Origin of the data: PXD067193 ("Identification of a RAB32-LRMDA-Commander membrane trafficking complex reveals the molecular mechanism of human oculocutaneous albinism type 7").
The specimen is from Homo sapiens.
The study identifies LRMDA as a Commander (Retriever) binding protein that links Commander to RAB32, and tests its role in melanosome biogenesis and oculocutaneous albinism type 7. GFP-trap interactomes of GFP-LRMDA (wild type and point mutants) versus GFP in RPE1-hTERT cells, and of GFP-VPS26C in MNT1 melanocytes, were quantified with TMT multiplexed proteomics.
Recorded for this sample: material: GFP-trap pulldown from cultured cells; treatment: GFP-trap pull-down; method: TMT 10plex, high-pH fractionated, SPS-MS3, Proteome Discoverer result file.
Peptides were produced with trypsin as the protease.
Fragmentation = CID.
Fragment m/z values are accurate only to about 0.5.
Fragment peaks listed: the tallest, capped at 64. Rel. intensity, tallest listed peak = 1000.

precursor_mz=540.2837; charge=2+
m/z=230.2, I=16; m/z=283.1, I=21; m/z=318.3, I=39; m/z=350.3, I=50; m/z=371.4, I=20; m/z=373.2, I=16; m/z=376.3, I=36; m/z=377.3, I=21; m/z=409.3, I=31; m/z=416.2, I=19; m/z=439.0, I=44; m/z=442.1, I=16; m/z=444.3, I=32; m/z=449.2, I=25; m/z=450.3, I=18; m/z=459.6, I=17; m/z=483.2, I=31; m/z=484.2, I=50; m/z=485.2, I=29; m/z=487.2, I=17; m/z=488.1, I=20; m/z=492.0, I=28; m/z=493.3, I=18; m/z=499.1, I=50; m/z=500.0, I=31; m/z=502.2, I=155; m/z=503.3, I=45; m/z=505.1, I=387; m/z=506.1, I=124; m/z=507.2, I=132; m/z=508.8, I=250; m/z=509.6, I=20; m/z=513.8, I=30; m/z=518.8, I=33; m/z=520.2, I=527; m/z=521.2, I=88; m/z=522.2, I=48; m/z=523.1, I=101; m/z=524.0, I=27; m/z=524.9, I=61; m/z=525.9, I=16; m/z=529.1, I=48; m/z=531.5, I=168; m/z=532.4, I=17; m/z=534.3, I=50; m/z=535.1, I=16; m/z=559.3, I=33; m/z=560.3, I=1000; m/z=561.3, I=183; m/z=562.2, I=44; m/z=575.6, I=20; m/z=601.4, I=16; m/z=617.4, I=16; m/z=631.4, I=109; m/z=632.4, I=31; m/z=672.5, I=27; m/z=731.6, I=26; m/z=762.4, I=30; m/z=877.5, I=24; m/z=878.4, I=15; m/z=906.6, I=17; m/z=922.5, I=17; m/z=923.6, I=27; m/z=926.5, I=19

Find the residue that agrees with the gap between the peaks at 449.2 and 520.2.
The spacing comes out at 71.0. That corresponds to alanine (A), residue mass 71.0.

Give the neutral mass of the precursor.
(m/z − 1.00728) × 2 = 1078.553 Da.

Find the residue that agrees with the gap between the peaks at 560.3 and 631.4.
Gap: 71.1 | Match: alanine (A) | Residue mass: 71.0

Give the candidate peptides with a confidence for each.
TTDMAPSK[TMT6plex] [99%]

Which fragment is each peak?
m/z 376.3: y1
m/z 560.3: y3
m/z 631.4: y4
m/z 762.4: y5
m/z 877.5: y6
m/z 318.3: b3
m/z 449.2: b4
m/z 520.2: b5
m/z 502.2: b5-H2O
m/z 531.5: parent-H2O++
m/z 503.3: b5-H2O isotope
m/z 521.2: b5 isotope
m/z 561.3: y3 isotope
m/z 632.4: y4 isotope
m/z 878.4: y6 isotope

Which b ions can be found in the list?
b3, b4 and b5.

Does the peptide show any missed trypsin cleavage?
It has none.

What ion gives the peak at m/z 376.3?
mz=376.3; ion=y1; description=the last residue (K), charge 1+

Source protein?
Microtubule-associated protein 4 (MAP4, P27816), residues 247 to 254.